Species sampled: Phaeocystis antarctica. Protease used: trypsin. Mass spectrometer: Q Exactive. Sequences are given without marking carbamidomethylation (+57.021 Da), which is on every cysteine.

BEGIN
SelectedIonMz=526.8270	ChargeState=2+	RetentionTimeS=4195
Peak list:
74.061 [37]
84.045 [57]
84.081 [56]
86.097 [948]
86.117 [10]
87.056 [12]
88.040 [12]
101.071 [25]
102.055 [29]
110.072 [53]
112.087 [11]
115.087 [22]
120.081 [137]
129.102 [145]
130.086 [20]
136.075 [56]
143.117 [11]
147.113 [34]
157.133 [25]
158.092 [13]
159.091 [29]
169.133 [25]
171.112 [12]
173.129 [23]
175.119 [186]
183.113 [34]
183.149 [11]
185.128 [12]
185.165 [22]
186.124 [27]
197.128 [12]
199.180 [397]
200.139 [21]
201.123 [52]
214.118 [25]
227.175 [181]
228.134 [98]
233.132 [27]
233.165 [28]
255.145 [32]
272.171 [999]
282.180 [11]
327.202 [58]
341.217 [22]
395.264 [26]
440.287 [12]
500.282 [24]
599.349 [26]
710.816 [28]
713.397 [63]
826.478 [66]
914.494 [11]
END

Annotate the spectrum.
272.17: y2 | 86.10: Imm-L/I | 199.18: a2 | 175.12: y1 | 227.18: b2 | 228.13: internal-LN | 826.48: y7 | 713.40: y6 | 327.20: internal-LNV | 255.15: y2-NH3 | 186.12: internal-NV-CO | 599.35: y5 | 214.12: internal-NV | 500.28: y4 | 341.22: internal-ILN | 200.14: internal-LN-CO | 158.09: y1-NH3 | 440.29: internal-ILNV | 87.06: Imm-N | 88.04: Imm-D | 112.09: Imm-R-NH3

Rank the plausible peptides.
  LILNVIDPR	secure, 99%

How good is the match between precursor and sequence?
The calculated m/z equals 526.8268; accordingly, the error equals +0.4 ppm.

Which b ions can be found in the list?
b2.

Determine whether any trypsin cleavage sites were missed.
The peptide contains none.